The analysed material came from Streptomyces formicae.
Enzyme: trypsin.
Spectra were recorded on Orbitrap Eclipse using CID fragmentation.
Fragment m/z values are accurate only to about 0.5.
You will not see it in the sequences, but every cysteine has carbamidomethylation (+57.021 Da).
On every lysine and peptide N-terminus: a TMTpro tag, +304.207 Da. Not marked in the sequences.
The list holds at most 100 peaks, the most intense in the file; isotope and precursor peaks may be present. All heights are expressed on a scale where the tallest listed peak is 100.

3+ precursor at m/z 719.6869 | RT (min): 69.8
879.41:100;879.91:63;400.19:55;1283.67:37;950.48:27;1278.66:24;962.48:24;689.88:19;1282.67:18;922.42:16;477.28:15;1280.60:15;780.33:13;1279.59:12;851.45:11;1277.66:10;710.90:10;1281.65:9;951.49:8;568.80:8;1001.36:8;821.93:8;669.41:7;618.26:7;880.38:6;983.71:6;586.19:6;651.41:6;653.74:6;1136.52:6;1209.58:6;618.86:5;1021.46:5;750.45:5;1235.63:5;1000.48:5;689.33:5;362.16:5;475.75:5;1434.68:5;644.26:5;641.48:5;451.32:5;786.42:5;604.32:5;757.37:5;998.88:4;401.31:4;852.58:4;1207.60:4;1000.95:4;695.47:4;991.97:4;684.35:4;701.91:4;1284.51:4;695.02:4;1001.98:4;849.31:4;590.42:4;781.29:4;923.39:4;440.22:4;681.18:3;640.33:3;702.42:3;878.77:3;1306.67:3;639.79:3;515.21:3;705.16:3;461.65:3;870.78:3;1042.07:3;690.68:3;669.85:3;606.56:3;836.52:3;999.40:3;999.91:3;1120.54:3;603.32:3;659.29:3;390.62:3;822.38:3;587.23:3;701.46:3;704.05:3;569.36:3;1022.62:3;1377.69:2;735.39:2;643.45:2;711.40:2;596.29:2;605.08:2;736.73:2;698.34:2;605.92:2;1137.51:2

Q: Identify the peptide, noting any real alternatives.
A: DCALDAWVAAGHADPQR
Match confidence: 99%
Close rivals: -

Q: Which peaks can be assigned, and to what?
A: y3 = 400.19, y4 = 515.21, y7 = 780.33, y8 = 851.45, y9 = 922.42, y10 = 1021.46, y11 = 1207.60, y11^2 = 604.32, y12 = 1278.66, y12^2 = 639.79, b3 = 651.41, b6 = 950.48, b7 = 1136.52, b8 = 1235.63, b9 = 1306.67, b10 = 1377.69, b11 = 1434.68, b12^2 = 786.42, b13^2 = 821.93, b14^2 = 879.91, b16^2 = 991.97, y3+i = 401.31, y7+i = 781.29, y8+i = 852.58, y9+i = 923.39, b6+i = 951.49, y10+i = 1022.62, b7+i = 1137.51, y12+i = 1279.59

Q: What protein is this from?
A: Small ribosomal subunit biogenesis GTPase RsgA (rsgA, A0A291QFY2), residues 303 to 319.

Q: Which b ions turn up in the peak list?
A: b3, b6, b7, b8, b9, b10, b11, b12, b13, b14 and b16.